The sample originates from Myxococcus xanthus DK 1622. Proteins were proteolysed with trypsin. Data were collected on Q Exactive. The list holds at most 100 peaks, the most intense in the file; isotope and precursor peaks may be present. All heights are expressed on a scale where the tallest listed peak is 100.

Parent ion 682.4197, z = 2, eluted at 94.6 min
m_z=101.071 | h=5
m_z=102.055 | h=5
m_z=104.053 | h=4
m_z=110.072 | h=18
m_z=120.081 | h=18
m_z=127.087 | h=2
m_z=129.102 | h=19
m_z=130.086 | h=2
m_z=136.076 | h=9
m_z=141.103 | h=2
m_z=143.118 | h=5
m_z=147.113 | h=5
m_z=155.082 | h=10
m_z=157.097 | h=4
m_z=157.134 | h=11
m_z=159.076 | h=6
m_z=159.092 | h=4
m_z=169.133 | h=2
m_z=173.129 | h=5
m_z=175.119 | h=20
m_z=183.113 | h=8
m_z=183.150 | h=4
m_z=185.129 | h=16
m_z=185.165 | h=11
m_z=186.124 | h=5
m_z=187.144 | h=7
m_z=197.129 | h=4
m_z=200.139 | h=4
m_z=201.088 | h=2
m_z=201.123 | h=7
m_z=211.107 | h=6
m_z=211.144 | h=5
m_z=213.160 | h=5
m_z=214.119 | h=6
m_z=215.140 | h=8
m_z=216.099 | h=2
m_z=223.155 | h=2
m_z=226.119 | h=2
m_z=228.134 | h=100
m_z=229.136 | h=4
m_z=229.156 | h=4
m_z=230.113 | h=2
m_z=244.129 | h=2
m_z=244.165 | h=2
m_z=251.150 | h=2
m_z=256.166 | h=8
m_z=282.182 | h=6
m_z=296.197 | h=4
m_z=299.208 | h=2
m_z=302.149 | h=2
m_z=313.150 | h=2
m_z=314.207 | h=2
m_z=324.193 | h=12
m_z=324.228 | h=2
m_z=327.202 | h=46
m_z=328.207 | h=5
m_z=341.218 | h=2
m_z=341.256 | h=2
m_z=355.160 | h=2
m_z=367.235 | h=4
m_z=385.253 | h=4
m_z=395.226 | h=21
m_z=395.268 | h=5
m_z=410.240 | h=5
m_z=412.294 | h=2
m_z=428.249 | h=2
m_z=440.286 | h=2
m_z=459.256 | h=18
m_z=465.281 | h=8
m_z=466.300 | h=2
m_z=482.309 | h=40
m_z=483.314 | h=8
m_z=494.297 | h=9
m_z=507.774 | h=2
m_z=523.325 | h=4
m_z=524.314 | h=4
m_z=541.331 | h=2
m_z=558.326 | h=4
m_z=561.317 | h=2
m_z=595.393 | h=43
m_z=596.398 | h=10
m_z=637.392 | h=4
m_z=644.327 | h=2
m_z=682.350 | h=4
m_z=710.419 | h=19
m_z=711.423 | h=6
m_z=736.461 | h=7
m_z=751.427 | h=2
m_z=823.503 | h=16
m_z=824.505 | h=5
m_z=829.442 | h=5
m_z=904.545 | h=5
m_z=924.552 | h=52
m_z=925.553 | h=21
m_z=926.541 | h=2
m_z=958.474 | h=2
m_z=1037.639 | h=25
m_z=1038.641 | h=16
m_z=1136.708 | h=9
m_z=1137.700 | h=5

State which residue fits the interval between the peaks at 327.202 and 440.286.
The residue matching the gap of 113.084 is leucine or isoleucine (L/I), residue mass 113.084.

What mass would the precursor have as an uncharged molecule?
1362.825 Da; that is (m/z − 1.00728) times 2.

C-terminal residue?
R, arginine.

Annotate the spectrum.
y1 +R = 175.119, y3 +PL = 385.253, y4 +P = 482.309, y5 +L = 595.393, y6 +D = 710.419, y7 +I = 823.503, y8 +T = 924.552, y9 +I = 1037.639, y10 +V = 1136.708, b2 +LN = 228.134, b3 +V = 327.202, b4 +I = 440.286, b5 +T = 541.331, y4-NH3 = 465.281, b2-NH3 = 211.107, b5-H2O = 523.325, b5-NH3 = 524.314, b6-NH3 = 637.392, a2 = 200.139, a3 = 299.208, a4 = 412.294, int(LP-CO) = 183.150, int(VI-CO) = 185.165, int(NV-CO) = 186.124, int(IT-CO) = 187.144, int(IT-H2O) = 197.129, int(LP) = 211.144, int(VI) = 213.160, int(NV) = 214.119, int(IT) = 215.140, int(VIT-H2O) = 296.197, int(VIT) = 314.207, int(NVIT) = 428.249, b2 isotope = 229.136, b3 isotope = 328.207, y4 isotope = 483.314, y5 isotope = 596.398, y6 isotope = 711.423, y7 isotope = 824.505, y8 isotope = 925.553, y9 isotope = 1038.641

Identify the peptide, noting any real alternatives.
LNVITIDLPPLR
Reliability: almost certain, 99%
Alternative assignments: -

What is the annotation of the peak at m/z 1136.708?
The peak at m/z 1136.708 is assigned to y10, which represents the last 10 residues (VITIDLPPLR), charge 1+.

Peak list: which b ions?
b2, b3, b4 and b5.

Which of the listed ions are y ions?
y1, y3, y4, y5, y6, y7, y8, y9 and y10.

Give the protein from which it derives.
DNA-binding reponse regulator HsfA (hsfA, Q1D1F9), residues 309 to 320.